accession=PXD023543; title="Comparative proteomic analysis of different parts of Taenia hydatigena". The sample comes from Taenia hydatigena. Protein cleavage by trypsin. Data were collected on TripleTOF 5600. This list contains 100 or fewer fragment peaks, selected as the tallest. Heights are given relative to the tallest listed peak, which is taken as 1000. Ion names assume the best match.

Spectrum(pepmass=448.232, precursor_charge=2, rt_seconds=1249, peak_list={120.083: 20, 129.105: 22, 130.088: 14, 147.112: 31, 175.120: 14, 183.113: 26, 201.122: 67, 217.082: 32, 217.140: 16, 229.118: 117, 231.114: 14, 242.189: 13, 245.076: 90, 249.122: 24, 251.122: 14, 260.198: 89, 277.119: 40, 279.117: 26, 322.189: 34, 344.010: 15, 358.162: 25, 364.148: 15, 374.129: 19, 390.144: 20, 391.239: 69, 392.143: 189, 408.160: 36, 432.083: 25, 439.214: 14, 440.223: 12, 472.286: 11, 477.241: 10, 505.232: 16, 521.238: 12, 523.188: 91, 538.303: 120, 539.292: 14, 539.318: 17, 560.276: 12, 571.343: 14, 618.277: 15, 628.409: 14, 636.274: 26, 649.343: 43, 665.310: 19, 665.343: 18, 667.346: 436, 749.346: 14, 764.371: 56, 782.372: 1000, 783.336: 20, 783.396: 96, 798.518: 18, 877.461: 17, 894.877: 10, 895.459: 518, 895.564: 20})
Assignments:
| m/z | ion |
|---|---|
| 147.112 | y1 +K |
| 260.198 | y2 +I |
| 391.239 | y3 +M |
| 538.303 | y4 +F |
| 667.346 | y5 +E |
| 782.372 | y6 +D |
| 229.118 | b2 +ID |
| 358.162 | b3 +E |
| 505.232 | b4 +F |
| 636.274 | b5 +M |
| 749.346 | b6 +I |
| 130.088 | y1-NH3 |
| 649.343 | y5-H2O |
| 764.371 | y6-H2O |
| 201.122 | a2 |
| 895.459 | precursor |
| 217.082 | internal DE-CO |
| 245.076 | internal DE |
| 249.122 | internal EF-CO |
| 251.122 | internal FM-CO |
| 277.119 | internal EF |
| 279.117 | internal FM |
| 392.143 | internal DEF |
| 408.160 | internal EFM |
| 523.188 | internal DEFM |
| 120.083 | imm F |
Candidate: IDEFMIK
Estimated confidence: very strong, 99%
Modified residues: none
Elemental formula: C41H66N8O12S
Intensity explained: 84%
Backbone bonds with an ion: 6 of 6
Measured neutral mass: 894.449 Da